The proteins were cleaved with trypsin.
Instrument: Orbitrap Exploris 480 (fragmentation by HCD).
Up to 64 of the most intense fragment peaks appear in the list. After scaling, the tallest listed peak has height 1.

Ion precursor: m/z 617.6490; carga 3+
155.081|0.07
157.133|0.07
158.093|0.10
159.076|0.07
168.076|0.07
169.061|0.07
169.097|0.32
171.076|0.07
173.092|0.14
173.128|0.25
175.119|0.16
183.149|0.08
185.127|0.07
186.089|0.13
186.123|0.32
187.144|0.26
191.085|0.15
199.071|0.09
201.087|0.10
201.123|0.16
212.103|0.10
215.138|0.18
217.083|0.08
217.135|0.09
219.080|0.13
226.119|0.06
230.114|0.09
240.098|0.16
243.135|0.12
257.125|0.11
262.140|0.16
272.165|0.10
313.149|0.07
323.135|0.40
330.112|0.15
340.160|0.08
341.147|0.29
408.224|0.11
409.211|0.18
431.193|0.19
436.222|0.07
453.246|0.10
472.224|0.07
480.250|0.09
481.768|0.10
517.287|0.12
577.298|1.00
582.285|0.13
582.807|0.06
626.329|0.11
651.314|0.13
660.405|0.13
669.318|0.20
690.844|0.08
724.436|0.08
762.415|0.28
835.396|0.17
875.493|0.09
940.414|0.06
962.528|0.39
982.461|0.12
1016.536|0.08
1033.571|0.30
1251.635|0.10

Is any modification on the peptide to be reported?
The answer is yes: carbamidomethylation on K12.

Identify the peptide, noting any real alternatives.
QGATLESMASLK[Carbamidomethyl]PAFDK [highly likely, 90%]

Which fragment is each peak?
m/z 155.081: internal-AT-H2O
m/z 158.093: a2
m/z 159.076: internal-AS
m/z 168.076: b2-H2O
m/z 169.061: b2-NH3
m/z 169.097: internal-PA
m/z 173.092: internal-AT
m/z 173.128: internal-SL-CO
m/z 186.089: b2
m/z 187.144: internal-TL-CO
m/z 191.085: internal-SM-CO
m/z 199.071: internal-ES-H2O
m/z 201.123: internal-SL
m/z 212.103: internal-GAT-H2O
m/z 215.138: internal-TL
m/z 217.083: internal-ES
m/z 219.080: internal-SM
m/z 230.114: internal-GAT
m/z 240.098: b3-NH3
m/z 243.135: internal-LE
m/z 257.125: b3
m/z 262.140: y2
m/z 340.160: b4-H2O
m/z 341.147: b4-NH3
m/z 409.211: y3
m/z 431.193: internal-PAFD
m/z 453.246: b5-H2O
m/z 480.250: y4
m/z 481.768: y8²⁺
m/z 517.287: y9²⁺
m/z 577.298: y5
m/z 582.285: b6-H2O
m/z 582.807: y10²⁺
m/z 626.329: y11²⁺
m/z 669.318: b7-H2O
m/z 690.844: y12²⁺
m/z 762.415: y6
m/z 875.493: y7
m/z 962.528: y8
m/z 1016.536: y9-NH3
m/z 1033.571: y9
m/z 1251.635: y11

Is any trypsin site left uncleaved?
Missed cleavages: none.

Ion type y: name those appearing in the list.
y2, y3, y4, y5, y6, y7, y8, y9, y10, y11 and y12.